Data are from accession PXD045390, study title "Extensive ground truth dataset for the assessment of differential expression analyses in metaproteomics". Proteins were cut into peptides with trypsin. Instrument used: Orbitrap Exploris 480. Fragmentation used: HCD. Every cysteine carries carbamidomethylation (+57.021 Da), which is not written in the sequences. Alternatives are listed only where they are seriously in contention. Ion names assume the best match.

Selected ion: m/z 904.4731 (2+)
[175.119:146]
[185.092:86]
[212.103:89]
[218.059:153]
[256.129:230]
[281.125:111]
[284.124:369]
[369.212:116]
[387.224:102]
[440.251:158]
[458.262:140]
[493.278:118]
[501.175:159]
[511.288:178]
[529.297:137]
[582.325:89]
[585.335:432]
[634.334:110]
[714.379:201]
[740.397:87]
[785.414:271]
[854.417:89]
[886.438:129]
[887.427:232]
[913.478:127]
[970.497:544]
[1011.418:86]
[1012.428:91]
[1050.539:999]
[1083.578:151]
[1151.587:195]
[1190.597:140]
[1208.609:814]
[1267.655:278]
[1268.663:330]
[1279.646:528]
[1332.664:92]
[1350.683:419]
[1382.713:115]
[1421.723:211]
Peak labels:
- 175.119: y1 +R
- 854.417: y8
- 1050.539: y10 +PV
- 1151.587: y11 +T
- 1208.609: y12 +G
- 1279.646: y13 +A
- 1350.683: y14 +A
- 1421.723: y15 +A
- 387.224: b4
- 458.262: b5 +A
- 529.297: b6 +A
- 634.334: y6-H2O
- 1190.597: y12-H2O
- 1332.664: y14-H2O
- 256.129: b3-H2O
- 369.212: b4-H2O
- 440.251: b5-H2O
- 511.288: b6-H2O
- 582.325: b7-H2O
- 740.397: b9-H2O
ID: ATTLAAAGTPVAMAYVGSR, probability 0.90
Chemical formula: C78H130N22O25S
Theoretical neutral mass: 1806.9298 Da
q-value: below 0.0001
Likely interfering peptide: GCPGEPNDAICGVNPSLGQAEPLAER (3+), giving b2 218.059, b5 501.175, y5 585.335, y6 714.379, y7 785.414, y8 913.478, y9 970.497, b10 1011.418, y10 1083.578, y12 1267.655